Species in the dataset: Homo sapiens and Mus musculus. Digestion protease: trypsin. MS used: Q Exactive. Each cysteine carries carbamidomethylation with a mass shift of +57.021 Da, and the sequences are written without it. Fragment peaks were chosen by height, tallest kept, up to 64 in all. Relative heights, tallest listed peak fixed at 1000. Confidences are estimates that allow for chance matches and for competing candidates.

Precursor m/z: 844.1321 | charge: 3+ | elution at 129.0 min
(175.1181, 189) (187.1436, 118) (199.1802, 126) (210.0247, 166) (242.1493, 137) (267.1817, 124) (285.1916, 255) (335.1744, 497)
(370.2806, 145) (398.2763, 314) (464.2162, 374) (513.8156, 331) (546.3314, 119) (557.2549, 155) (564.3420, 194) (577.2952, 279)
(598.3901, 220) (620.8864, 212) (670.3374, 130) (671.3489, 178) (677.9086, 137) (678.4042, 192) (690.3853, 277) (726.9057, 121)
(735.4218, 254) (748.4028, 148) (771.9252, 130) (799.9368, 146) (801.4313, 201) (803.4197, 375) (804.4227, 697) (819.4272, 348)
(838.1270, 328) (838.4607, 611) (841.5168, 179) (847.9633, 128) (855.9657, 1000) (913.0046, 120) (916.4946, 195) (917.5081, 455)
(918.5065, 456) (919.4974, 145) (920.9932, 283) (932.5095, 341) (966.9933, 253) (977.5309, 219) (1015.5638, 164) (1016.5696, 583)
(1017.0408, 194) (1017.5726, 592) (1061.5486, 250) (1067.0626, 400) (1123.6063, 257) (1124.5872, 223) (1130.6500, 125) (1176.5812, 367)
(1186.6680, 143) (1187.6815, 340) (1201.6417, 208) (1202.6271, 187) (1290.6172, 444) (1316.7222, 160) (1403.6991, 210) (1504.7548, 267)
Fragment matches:
335.17: y3 +GMK
464.22: y4 +E
577.30: y5 +I
690.39: y6 +I
819.43: y7 +E
932.51: y8 +L
1061.55: y9 +E
1176.58: y10 +D
1290.62: y11 +N
1403.70: y12 +L
1504.75: y13 +T
966.99: y17²⁺
1067.06: y19²⁺ +TV
1123.61: y20²⁺ +I
1201.64: y22²⁺ +GV
285.19: b3 +KGV
398.28: b4 +I
598.39: b6 +TV
841.52: b8 +KD
513.82: b10²⁺ +GK
564.34: b11²⁺ +T
620.89: b12²⁺ +L
677.91: b13²⁺ +N
735.42: b14²⁺ +D
799.94: b15²⁺ +E
920.99: b17²⁺ +LE
977.53: b18²⁺ +I
801.43: y7-H2O
267.18: b3-H2O
726.91: b14-NH3²⁺
847.96: b16-NH3²⁺
370.28: a4
838.13: p-H2O³⁺
838.46: p-NH3³⁺
678.40: b13²⁺+i
Ranked matches:
#1 KGVITVKDGKTLNDELEIIEGMK [99%]
Molecular formula: C110H192N28O37S
Calculated monoisotopic mass: 2529.3724 Da
Error: +0.8 ppm
Explained intensity: 55%
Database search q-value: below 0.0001
Observed mass: 2529.374 Da
Order not fixed by the main ion series: G2-V3, T5-V6, K7-D8, G9-K10, G21-K23